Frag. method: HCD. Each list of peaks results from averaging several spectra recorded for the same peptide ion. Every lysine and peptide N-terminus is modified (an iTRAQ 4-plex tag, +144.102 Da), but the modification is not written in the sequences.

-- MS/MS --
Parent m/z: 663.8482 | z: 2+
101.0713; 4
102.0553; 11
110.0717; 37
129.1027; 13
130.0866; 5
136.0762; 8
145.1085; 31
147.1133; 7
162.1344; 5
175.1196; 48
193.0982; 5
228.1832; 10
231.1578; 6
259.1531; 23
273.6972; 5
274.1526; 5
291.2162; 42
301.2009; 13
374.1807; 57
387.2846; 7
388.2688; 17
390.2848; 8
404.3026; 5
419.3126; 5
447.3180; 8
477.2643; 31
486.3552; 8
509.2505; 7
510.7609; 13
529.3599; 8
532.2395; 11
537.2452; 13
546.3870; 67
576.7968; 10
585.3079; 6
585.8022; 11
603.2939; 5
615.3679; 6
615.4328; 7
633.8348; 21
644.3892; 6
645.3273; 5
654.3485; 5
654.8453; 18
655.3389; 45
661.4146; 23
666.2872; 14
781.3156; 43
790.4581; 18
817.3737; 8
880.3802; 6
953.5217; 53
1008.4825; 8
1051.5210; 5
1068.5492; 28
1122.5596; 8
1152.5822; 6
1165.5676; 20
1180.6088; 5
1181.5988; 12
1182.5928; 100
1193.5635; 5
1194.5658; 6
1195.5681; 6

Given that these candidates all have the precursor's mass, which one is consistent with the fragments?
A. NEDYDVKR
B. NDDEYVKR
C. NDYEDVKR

C, i.e. NDYEDVKR. In terms of matched b and y ions, the counts are 11 for A, 12 for B and 16 for C.

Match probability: 99%
Peaks accounted for: 102.0553 = imm(E) | 136.0762 = imm(Y) | 145.1085 = whole tag | 175.1196 = y1 | 231.1578 = a1 | 259.1531 = b1 | 374.1807 = b2 | 447.3180 = y2 | 477.2643 = y6 2+ | 509.2505 = a3 | 529.3599 = y3-NH3 | 537.2452 = b3 | 546.3870 = y3 | 576.7968 = b7 2+ | 644.3892 = y4-NH3 | 654.8453 = prec-H2O 2+ | 655.3389 = prec-NH3 2+ | 661.4146 = y4 | 666.2872 = b4 | 781.3156 = b5 | 790.4581 = y5 | 880.3802 = b6 | 953.5217 = y6 | 1051.5210 = y7-NH3 | 1068.5492 = y7 | 1152.5822 = b7